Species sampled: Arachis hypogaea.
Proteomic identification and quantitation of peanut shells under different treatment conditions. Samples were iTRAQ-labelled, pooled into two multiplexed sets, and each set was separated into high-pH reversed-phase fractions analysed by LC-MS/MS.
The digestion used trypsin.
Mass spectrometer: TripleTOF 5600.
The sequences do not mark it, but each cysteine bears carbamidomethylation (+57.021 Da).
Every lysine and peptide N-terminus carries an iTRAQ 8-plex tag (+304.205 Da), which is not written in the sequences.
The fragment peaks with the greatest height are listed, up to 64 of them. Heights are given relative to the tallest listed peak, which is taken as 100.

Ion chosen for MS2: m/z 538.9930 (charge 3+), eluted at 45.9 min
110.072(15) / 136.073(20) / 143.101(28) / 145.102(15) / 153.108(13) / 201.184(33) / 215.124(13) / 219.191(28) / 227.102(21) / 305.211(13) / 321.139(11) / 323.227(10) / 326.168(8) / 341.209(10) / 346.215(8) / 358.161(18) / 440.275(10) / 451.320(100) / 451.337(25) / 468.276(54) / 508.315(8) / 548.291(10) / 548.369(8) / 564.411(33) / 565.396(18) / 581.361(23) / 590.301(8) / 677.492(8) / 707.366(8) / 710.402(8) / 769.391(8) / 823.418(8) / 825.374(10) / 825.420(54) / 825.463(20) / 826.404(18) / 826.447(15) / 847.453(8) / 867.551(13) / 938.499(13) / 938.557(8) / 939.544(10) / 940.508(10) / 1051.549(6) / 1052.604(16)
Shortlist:
- YIEDILLK (confidence 0.99)
Modified residues: only the fixed ones; Share of listed intensity explained: 44%; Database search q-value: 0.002
Ions assigned: 451.320 = y1; 468.276 = b1; 825.420 = b4; 564.411 = y2; 581.361 = b2; 136.073 = Imm-Y; 358.161 = int IED; 938.499 = b5; 305.211 = tag ion; 440.275 = a1; 710.402 = b3; 677.492 = y3